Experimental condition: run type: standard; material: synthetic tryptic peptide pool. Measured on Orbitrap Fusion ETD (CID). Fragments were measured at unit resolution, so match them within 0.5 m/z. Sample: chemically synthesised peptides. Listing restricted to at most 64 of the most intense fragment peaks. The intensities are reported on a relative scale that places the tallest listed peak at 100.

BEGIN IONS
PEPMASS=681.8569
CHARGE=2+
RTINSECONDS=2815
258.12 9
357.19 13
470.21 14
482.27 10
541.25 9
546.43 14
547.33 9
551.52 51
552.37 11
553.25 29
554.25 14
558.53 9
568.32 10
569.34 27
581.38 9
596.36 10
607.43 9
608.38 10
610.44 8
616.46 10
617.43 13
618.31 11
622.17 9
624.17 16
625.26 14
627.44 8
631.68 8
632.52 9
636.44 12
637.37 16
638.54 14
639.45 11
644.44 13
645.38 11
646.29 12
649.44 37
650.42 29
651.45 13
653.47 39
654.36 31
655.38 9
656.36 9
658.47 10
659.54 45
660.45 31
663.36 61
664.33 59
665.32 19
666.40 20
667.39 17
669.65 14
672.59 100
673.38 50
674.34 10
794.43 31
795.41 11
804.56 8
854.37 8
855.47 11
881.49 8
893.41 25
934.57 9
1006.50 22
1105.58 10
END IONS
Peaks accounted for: {"y3 +FC[+57.0215]R": 482.27, "y4 +A": 553.25, "y5 +A": 624.17, "y7 +LG": 794.43, "y8 +V": 893.41, "y9 +L": 1006.50, "y10 +V": 1105.58, "b2 +PC[+57.0215]": 258.12, "b3 +V": 357.19, "b4 +L": 470.21, "b5 +V": 569.34, "b9": 881.49, "a5": 541.25, "parent-H2O²⁺": 672.59, "y4 isotope": 554.25, "y7 isotope": 795.41}
Putative IDs: {"PC[+57.0215]VLVLGAAFC[+57.0215]R": "very strong, 99%"}
PTMs: carbamidomethylation on C2 and carbamidomethylation on C11 | Calculated monoisotopic mass: 1361.6948 Da | Share of listed intensity explained: 29% | Bonds covered: 7 of 11 | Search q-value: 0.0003 | Neutral mass: 1361.699 Da | Termini: one end was not made by the enzyme | Stretches of unproven order: P1-C2, L6-G7, F10-R12